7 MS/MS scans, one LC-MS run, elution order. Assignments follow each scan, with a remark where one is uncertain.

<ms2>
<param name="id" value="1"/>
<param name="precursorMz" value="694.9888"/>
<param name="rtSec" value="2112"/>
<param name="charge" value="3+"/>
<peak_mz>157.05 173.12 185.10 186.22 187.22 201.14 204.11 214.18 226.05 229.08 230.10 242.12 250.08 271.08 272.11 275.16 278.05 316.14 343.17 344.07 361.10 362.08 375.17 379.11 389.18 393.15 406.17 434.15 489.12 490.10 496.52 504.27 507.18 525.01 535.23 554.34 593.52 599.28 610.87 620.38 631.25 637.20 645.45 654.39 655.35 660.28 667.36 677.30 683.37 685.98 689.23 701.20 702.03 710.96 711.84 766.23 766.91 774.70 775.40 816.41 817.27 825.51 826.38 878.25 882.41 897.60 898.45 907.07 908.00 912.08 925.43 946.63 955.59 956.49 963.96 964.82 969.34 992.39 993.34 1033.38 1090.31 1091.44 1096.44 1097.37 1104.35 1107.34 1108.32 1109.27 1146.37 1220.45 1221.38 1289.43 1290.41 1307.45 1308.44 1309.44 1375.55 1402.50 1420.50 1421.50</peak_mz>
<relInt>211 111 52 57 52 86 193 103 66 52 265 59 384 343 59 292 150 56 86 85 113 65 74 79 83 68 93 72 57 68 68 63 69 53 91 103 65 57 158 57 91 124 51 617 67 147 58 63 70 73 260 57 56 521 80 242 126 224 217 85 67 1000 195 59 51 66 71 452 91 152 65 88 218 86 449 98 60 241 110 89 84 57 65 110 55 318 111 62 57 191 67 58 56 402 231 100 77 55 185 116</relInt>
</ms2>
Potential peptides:
#1 GVNYTQLSIDNCDRNDAGK	almost certain, 99%
Chemical formula: C84H135N27O33S | Calculated monoisotopic mass: 2081.9436 Da | Intensity explained: 54% | Bond coverage: 15 of 18 | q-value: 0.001 | Source protein: Titin (TTN, Q8WZ42) | Organism: Homo sapiens | Order not shown by the fragments: G1-V2, N15-D16, G18-K19
What each peak is: 825.51 y15²⁺, 654.39 y12²⁺, 710.96 y13²⁺, 907.07 y16²⁺, 963.96 y17²⁺, 1307.45 y12, 271.08 b3, 1107.34 y10, 275.16 y3, 689.23 prec-H2O³⁺, 992.39 y9, 774.70 y14²⁺, 775.40 y7, 157.05 b2, 204.11 y2, 1220.45 y11, 1420.50 y13, 610.87 y11²⁺, 660.28 y6, 1421.50 y13 iso1, 1108.32 y10 iso1, 993.34 y9 iso1, 554.34 y10²⁺, 406.17 a4, 535.23 b5, 816.41 y15-H2O²⁺, 434.15 b4, 507.18 a5, 1221.38 y11 iso1, 504.27 y5, 878.25 y8

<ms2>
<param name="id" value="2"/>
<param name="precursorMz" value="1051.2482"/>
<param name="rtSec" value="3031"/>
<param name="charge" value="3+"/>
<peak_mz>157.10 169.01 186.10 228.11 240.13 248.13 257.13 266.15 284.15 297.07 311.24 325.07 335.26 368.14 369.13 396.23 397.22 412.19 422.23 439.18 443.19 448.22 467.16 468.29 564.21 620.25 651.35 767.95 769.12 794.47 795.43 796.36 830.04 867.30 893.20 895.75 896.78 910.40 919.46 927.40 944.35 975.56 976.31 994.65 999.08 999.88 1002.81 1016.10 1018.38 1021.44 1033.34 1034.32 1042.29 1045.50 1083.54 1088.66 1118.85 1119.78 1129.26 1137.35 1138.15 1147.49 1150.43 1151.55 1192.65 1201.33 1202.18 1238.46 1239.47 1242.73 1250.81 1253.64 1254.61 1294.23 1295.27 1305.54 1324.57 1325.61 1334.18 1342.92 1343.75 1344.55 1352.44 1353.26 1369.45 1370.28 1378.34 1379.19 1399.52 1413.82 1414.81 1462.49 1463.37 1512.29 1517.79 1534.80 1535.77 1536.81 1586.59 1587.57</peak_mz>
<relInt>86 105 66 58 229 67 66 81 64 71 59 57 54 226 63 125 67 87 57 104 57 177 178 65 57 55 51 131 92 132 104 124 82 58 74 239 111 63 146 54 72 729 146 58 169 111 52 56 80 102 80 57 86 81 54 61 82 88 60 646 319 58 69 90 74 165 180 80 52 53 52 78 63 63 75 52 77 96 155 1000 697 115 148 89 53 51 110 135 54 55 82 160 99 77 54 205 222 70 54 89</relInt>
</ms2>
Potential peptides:
#1 VGAPAAPSVKPQQQQEPLAAVRPPLGDLSTK at M+1	almost certain, 99%
Chemical formula: C139H232N40O43 | Calculated monoisotopic mass: 3149.7197 Da | Intensity explained: 48% | Bond coverage: 19 of 30 | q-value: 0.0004 | Source protein: Obscurin (OBSCN, Q5VST9) | Organism: Homo sapiens | Order not shown by the fragments: V1-G2, Q12-E16, P17-L18, A20-V21, P23-L25, G26-D27, T30-K31
What each peak is: 1342.92 y25²⁺, 975.56 b11, 1137.35 y21²⁺, 368.14 a5, 1535.77 y15 iso1, 1534.80 y15, 467.16 b6, 448.22 y4, 999.08 y29³⁺, 1201.33 y22²⁺, 1462.49 y28²⁺, 1352.44 b27²⁺, 919.46 y26³⁺, 767.95 y15²⁺, 396.23 b5, 1378.34 y26²⁺, 439.18 a6, 157.10 b2, 1253.64 y12, 1324.57 y13, 248.13 y2, 468.29 b6 iso1, 1254.61 y12 iso1, 1294.23 y24²⁺, 910.40 y9-NH3, 1088.66 y20²⁺, 228.11 b3, 564.21 b7, 325.07 b4, 620.25 y6, 1413.82 y27²⁺, 335.26 y3, 1083.54 y10, 927.40 y9, 1250.81 y23²⁺, 651.35 b8

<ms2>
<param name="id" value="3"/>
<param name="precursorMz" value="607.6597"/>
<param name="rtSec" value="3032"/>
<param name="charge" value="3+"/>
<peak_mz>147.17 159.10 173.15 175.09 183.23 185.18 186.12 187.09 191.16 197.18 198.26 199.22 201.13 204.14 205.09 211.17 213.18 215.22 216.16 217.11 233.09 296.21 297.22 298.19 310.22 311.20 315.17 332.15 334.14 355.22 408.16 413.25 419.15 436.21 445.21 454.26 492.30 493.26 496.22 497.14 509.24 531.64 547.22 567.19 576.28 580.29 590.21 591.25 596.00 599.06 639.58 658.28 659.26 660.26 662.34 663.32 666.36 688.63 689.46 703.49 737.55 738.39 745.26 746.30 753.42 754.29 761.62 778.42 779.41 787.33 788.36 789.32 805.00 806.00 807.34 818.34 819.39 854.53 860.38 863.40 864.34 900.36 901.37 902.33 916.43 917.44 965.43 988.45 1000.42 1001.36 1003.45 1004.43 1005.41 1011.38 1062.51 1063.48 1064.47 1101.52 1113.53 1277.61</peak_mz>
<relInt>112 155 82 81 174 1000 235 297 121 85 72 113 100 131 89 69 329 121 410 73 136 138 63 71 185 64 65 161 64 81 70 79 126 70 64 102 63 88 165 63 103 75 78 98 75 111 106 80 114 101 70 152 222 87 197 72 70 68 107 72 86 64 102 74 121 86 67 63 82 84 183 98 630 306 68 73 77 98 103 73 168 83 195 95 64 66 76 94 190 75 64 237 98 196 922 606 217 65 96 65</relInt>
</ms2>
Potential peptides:
#1 LVCEVSKPGAEVIWYK	almost certain, 99%
Chemical formula: C85H133N19O23S | Calculated monoisotopic mass: 1819.9542 Da | Intensity explained: 36% | Bond coverage: 13 of 15 | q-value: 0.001 | Source protein: Titin (TTN, Q8WZ42) | Organism: Homo sapiens | Order not shown by the fragments: G9-A10, V12-I13
What each peak is: 185.18 a2, 1062.51 y9, 805.00 y14²⁺, 1063.48 y9 iso1, 213.18 b2, 310.22 y2, 496.22 y3, 159.10 immonium W, 753.42 y13²⁺, 596.00 y10²⁺, 147.17 y1, 854.53 y15²⁺, 1113.53 b11, 493.26 b10²⁺, 819.39 y6-H2O, 965.43 y8, 298.19 b3-H2O, 639.58 y11²⁺, 1277.61 y11, 445.21 b4, 497.14 y3 iso1

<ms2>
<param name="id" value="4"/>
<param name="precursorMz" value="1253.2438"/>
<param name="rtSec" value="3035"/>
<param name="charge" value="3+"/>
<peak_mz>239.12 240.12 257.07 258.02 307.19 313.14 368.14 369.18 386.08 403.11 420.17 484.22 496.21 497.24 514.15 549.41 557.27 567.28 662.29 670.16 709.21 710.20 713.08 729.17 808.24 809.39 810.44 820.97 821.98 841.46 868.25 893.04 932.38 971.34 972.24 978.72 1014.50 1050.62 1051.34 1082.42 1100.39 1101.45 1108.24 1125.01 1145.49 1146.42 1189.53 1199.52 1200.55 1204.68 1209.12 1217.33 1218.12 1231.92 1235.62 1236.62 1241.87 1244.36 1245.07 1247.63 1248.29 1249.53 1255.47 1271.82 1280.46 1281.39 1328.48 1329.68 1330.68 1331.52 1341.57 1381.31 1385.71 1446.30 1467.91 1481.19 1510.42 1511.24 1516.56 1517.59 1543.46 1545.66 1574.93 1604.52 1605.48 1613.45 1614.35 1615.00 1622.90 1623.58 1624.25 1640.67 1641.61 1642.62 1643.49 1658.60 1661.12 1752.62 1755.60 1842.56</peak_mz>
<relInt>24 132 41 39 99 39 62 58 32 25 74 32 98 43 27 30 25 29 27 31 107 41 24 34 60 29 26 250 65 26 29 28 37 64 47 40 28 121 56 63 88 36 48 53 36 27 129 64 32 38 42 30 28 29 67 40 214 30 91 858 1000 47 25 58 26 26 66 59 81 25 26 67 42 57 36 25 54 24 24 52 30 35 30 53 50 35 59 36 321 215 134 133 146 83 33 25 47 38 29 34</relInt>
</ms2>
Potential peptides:
#1 QQEKPEGAETTAATTN[+0.9840]GSLSDPSKEVEYVC[+57.0215]ELC[+57.0215]K	almost certain, 98%
Chemical formula: C155H249N41O63S2 | Calculated monoisotopic mass: 3756.6982 Da | Intensity explained: 35% | Bond coverage: 16 of 33 | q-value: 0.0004 | Source protein: LIM and cysteine-rich domains protein 1 (LMCD1, Q9NZU5) | Organism: Homo sapiens | Order not shown by the fragments: P5-G7, E9-T10, T11-A13, T14-N16, G17-D21, P22-K24, E25-V26, C30-E31, C33-K34
What each peak is: 1622.90 y30²⁺, 820.97 y13²⁺ or b16-H2O²⁺, 1623.58 y13-NH3, 1641.61 b16-NH3, 1640.67 y13, 240.12 b2-NH3, 1050.62 y18²⁺ or b21-H2O²⁺, 709.21 y5, 307.19 y2, 496.21 b4-H2O, 1100.39 y8, 1642.62 b16-NH3 iso1, 1330.68 y24²⁺, 420.17 y3, 1328.48 y10, 971.34 y7, 368.14 b3-H2O, 808.24 y6, 972.24 y7 iso1, 1209.12 y21²⁺, 710.20 y5 iso1, 257.07 b2, 1101.45 y8 iso1, 386.08 b3, 809.39 y6 iso1, 868.25 b8, 514.15 b4, 1341.57 b13, 1658.60 b16, 403.11 y3-NH3, 1481.19 y27²⁺, 239.12 b2-H2O

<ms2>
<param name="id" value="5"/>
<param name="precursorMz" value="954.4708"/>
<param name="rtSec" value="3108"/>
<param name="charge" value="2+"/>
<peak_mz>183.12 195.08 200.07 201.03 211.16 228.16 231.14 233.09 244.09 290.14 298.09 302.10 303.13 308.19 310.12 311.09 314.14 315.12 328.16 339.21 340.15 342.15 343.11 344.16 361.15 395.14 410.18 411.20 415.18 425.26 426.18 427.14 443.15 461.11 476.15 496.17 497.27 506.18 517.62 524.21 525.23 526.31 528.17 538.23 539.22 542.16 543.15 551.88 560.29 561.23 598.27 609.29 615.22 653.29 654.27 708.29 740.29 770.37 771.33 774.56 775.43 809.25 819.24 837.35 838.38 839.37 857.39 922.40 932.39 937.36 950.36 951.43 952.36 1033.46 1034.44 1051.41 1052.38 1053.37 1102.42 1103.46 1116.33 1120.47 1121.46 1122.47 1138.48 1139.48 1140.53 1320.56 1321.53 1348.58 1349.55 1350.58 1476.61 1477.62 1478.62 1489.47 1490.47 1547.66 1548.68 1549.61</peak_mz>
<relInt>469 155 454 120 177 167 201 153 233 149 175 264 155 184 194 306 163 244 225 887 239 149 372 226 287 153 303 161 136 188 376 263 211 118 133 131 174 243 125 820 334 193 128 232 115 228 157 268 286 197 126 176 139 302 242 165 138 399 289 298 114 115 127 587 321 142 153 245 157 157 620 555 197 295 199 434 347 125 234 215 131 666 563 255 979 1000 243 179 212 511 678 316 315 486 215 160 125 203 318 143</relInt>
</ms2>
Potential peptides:
#1 HGLSEPSEITSPIQAQDV	almost certain, 99%
Chemical formula: C81H130N22O31 | Calculated monoisotopic mass: 1906.9272 Da | Intensity explained: 40% | Bond coverage: 13 of 17 | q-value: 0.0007 | Source protein: Myomesin-2 (MYOM2, P54296) | Organism: Homo sapiens | Order not shown by the fragments: H1-G2, P6-S7, P12-I13, D17-V18
What each peak is: 1138.48 b11, 524.21 b5, 1120.47 b11-H2O, 950.36 b9, 837.35 b8, 1121.46 b11-H2O iso1, 1348.58 b13, 1051.41 b10, 770.37 y7, 343.11 y3-H2O, 1052.38 b10 iso1, 525.23 b5 iso1, 838.38 b8 iso1, 1476.61 b14, 1033.46 b10-H2O, 361.15 y3, 560.29 y5, 922.40 a9, 506.18 b5-H2O, 542.16 y5-H2O, 1547.66 b15, 1034.44 b10-H2O iso1, 308.19 b3, 708.29 b7, 932.39 b9-H2O, 195.08 b2, 233.09 y2, 395.14 b4, 857.39 y8, 290.14 b3-H2O, 496.17 a5, 819.24 b8-H2O, 809.25 a8

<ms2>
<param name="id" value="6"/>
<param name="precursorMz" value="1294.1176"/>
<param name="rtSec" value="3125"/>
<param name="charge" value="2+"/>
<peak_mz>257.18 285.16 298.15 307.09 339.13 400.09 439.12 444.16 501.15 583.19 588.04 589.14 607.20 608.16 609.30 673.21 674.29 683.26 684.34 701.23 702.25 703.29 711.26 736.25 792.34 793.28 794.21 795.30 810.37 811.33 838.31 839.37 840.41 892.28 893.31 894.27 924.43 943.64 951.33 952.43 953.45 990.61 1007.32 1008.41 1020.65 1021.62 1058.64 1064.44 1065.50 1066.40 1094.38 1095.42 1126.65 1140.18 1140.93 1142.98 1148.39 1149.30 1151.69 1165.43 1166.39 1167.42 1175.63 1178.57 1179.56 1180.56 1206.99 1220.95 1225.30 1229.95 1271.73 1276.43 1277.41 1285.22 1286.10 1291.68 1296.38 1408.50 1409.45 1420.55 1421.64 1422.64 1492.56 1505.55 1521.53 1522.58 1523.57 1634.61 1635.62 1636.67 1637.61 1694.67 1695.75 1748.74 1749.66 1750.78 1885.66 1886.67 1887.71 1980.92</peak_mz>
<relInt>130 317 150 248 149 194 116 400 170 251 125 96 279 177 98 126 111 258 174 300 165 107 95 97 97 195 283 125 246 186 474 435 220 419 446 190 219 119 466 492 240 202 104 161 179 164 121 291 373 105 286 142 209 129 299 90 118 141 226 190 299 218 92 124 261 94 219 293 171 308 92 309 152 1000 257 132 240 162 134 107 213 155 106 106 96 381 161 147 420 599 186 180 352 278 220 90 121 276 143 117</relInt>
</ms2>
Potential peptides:
#1 HFDTSLHILN[+0.9840]LEASDVGEYHC[+57.0215]K at M+1	highly likely, 90%
Chemical formula: C113H168N30O38S | Calculated monoisotopic mass: 2585.1857 Da | Intensity explained: 40% | Bond coverage: 18 of 21 | Source protein: Titin (TTN, Q8WZ42) | Organism: Homo sapiens | Order not shown by the fragments: H1-F2, L11-E12, C21-K22
What each peak is: 838.31 b7, 951.33 b8, 1635.62 y14, 892.28 y7, 444.16 y3, 1522.58 y13, 285.16 b2, 701.23 b6, 1064.44 b9, 1094.38 y9, 607.20 y4, 1748.74 y15, 1179.56 b10, 683.26 b6-H2O, 307.09 y2, 810.37 a7, 1151.69 y20²⁺, 1749.66 y15 iso1, 1421.64 b12, 793.28 y6, 400.09 b3, 1165.43 y10, 1694.67 b15, 501.15 b4, 702.25 b6 iso1, 1523.57 y13 iso1, 1422.64 b12 iso1, 1095.42 y9 iso1, 673.21 a6, 588.04 b5, 1885.66 y16, 943.64 y16²⁺, 1148.39 y10-NH3, 1980.92 y17-H2O, 1492.56 b13, 1505.55 y13-NH3, 1007.32 y8, 736.25 y5, 1180.56 b10 iso1

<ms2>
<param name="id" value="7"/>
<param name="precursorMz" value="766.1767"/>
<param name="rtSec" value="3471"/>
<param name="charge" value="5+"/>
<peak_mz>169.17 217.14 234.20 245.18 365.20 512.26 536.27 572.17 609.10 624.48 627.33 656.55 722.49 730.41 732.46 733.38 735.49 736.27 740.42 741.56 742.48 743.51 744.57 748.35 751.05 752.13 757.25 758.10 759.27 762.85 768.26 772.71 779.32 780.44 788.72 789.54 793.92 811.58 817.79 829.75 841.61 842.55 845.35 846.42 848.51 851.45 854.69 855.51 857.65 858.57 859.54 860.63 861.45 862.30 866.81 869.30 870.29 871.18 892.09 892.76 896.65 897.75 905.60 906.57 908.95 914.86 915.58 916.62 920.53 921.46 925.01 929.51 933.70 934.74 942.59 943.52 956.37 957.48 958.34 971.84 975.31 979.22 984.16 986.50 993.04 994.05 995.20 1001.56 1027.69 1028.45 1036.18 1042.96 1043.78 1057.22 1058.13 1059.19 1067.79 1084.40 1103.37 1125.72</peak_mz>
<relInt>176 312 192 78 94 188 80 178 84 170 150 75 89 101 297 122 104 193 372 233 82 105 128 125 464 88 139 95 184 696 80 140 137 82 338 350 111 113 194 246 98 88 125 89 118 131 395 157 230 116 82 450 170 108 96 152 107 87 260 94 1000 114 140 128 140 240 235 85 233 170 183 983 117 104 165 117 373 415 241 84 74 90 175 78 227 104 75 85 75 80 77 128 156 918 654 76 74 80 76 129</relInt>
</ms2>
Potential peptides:
#1 IMAEREDEELLRPVTTTQHLSEYKSELDFMSK at M+1	more likely than not, 80%
#2 IMAEREDEELLRPVTTTQ[+0.9840]HLSEYKSELDFMSK	less likely, 5%
Source protein: Titin (TTN, Q8WZ42) | Organism: Homo sapiens
What each peak is (best match): 1057.22 b18²⁺, 751.05 b19³⁺, 860.63 b22³⁺, 957.48 b24³⁺ or b8-NH3, 956.37 y8, 740.42 y6, 217.14 a2, 892.09 b15²⁺, 741.56 y6 iso1, 993.04 b17²⁺, 234.20 y2, 512.26 y4, 942.59 b16²⁺, 869.30 y7, 627.33 y5, 1125.72 b19²⁺, 845.35 b7, 870.29 y7 iso1, 743.51 b12²⁺, 730.41 b6, 841.61 b14²⁺, 365.20 y3, 1084.40 y9, 245.18 b2, 986.50 b25³⁺, 1103.37 b9

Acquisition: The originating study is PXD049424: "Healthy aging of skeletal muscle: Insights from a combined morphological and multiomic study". Source organism: Homo sapiens. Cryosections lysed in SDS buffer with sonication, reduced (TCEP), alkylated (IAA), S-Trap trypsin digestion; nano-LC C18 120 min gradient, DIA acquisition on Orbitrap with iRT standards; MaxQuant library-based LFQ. Sample conditions: material: skeletal muscle biopsy; clinical group: healthy (no neuromuscular disorder); extract: whole tissue protein lysate, tryptic digest. Digested with trypsin. The instrument was Orbitrap Fusion Lumos, and the fragmentation method was HCD. Low-resolution MS/MS; allow 0.5 m/z on fragment masses.